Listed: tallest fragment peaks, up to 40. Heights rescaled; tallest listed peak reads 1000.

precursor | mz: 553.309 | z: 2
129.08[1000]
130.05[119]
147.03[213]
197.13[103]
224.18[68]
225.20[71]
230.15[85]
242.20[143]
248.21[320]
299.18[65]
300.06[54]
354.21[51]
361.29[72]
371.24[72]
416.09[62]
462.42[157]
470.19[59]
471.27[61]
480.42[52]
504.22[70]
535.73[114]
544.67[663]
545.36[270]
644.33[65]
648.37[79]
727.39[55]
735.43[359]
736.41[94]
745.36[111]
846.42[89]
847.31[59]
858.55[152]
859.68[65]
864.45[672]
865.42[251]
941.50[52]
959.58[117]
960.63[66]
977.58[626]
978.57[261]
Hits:
1. KLESGETITK [99%]
Formula: C47H84N12O18 | Share of listed intensity explained: 85% | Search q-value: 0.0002 | From protein: Single-strand binding protein/Primosomal replication protein n (Ccel_1522, B8I248) | Position in protein: 185-194 | Species: Ruminiclostridium cellulolyticum | Observed mass: 1104.603 Da
Fragment matches:
129.08[1000] = y1-H2O
130.05[119] = unassigned
147.03[213] = y1
197.13[103] = unassigned
224.18[68] = b2-H2O
225.20[71] = b2-NH3
230.15[85] = y2-H2O
242.20[143] = b2
248.21[320] = y2
299.18[65] = unassigned
300.06[54] = unassigned
354.21[51] = b3-NH3
361.29[72] = y3
371.24[72] = b3
416.09[62] = unassigned
462.42[157] = y4
470.19[59] = unassigned
471.27[61] = unassigned
480.42[52] = unassigned
504.22[70] = unassigned
535.73[114] = unassigned
544.67[663] = parent-H2O++
545.36[270] = unassigned
644.33[65] = b6
648.37[79] = y6
727.39[55] = b7-H2O
735.43[359] = y7
736.41[94] = y7 M+1
745.36[111] = b7
846.42[89] = y8-H2O
847.31[59] = y8-H2O M+1
858.55[152] = b8
859.68[65] = b8 M+1
864.45[672] = y8
865.42[251] = y8 M+1
941.50[52] = b9-H2O
959.58[117] = b9
960.63[66] = unassigned
977.58[626] = y9
978.57[261] = y9 M+1

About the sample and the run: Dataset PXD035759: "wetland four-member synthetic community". A four-species synthetic wetland community (cellulolytic fermenter, sulfate reducer, hydrogenotrophic and acetoclastic methanogens) was grown on cellulose for 7 days, with or without daily sulfate addition, to study cross-feeding and the response to sulfate intrusion. Sample conditions: organism: Ruminiclostridium cellulolyticum + Desulfovibrio vulgaris + Methanospirillum hungatei + Methanosaeta concilii; strain: H10 + Hildenborough + JF-1 + GP6; material: cells (quad-culture cell pellet); medium: modified VM medium with 10 g/L cellulose. Digest: trypsin. Instrument and fragmentation method: LTQ Orbitrap Elite, HCD. The fragment scans are low resolution (about ±0.5 m/z).